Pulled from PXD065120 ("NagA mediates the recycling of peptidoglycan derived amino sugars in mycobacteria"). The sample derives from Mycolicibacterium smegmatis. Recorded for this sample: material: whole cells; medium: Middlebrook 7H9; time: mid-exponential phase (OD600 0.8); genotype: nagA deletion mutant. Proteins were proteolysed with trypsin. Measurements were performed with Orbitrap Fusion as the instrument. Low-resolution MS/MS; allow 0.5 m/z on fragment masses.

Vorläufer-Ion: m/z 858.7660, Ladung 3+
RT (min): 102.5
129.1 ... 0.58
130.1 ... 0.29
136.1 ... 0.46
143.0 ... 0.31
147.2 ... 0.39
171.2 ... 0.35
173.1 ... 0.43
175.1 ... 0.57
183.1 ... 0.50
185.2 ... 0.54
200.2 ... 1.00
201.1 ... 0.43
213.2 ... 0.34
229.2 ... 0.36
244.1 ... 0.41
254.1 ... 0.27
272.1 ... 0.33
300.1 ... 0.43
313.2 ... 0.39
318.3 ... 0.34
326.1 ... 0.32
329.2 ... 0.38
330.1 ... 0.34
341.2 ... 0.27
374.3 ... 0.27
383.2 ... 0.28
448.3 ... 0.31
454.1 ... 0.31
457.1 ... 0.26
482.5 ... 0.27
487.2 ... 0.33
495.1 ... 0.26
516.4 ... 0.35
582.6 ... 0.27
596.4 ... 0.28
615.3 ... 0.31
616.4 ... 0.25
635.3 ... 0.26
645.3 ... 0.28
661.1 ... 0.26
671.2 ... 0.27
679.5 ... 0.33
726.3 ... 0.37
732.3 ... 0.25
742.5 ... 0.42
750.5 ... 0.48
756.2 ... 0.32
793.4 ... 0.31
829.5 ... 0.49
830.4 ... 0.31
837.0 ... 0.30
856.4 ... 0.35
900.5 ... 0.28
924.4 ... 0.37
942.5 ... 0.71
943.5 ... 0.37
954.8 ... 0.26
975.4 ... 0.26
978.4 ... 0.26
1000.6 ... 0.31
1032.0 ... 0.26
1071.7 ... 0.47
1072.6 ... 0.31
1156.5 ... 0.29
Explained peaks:
- y1-H2O, 129.1
- y1, 147.2
- b2, 200.2
- y2, 244.1
- b3, 329.2
- b11^2, 596.4
- y6, 732.3
- y7, 829.5
- y7 M+1, 830.4
- y9, 1000.6
- y10, 1071.7
- y10 M+1, 1072.6
Call: AQEITFASELTAAGLAGNPNWSTPK (prob. 99%)
Modified residues: none
Calculated mass: 2573.2762 Da
Cleavages seen: 9 of 24
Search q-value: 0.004
Protein's organism: Mycolicibacterium smegmatis
Precursor neutral mass: 2573.276 Da
Residues whose order the peaks leave open: A1-Q2, I4-T11, A12-L15, G17-N18, N20-T23